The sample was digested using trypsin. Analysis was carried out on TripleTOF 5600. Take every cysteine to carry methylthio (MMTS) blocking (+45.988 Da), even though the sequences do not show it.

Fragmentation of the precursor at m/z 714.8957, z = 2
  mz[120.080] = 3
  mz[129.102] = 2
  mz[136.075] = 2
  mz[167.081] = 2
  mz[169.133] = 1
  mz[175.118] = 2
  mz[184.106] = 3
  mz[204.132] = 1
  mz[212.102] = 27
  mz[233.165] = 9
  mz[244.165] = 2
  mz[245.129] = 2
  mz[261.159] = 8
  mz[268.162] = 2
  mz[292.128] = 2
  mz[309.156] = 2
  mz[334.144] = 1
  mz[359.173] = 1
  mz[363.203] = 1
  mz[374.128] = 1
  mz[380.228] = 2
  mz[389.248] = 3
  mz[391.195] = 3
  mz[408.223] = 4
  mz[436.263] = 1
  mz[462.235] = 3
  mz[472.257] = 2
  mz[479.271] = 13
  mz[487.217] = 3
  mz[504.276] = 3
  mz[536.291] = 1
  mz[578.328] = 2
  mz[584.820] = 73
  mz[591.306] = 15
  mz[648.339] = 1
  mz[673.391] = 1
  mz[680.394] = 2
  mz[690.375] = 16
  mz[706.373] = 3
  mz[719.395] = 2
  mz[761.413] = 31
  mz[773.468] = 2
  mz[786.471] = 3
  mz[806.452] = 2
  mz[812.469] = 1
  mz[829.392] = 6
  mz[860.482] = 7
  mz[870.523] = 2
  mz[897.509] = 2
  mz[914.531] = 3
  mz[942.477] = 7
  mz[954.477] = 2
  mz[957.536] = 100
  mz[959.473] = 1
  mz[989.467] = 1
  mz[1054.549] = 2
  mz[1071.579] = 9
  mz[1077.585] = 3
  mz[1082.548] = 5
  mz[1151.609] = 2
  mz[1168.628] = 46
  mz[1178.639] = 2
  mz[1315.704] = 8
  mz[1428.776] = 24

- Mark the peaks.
  * 175.118 = y1 +R
* 389.248 = y3 +IT
* 504.276 = y4 +D
* 591.306 = y5 +S
* 690.375 = y6 +V
* 761.413 = y7 +A
* 860.482 = y8 +V
* 957.536 = y9 +P
* 479.271 = y9^2
* 1071.579 = y10 +N
* 536.291 = y10^2
* 1168.628 = y11 +P
* 584.820 = y11^2
* 1315.704 = y12 +F
* 261.159 = b2 +IF
* 472.257 = b4 +PN
* 1054.549 = y10-17
* 1151.609 = y11-17
* 233.165 = a2
* 706.373 = precursor-17^2
* 1428.776 = precursor
* 184.106 = internal PN-28
* 212.102 = internal PN
* 245.129 = internal FP
* 268.162 = internal PVA
* 309.156 = internal PNP
* 359.173 = internal FPN
* 408.223 = internal PNPV
* 578.328 = internal PNPVAV
* 120.080 = F immonium

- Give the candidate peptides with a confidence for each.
  1) IFPNPVAVSDITR (almost certain)
Further peaks fit a co-eluting peptide: DSGNIICPEPLPK/2 at m/z 714.85, with y2 244.165, b4 374.128, b5 487.217, y6 680.394, y7 829.392, y8 942.477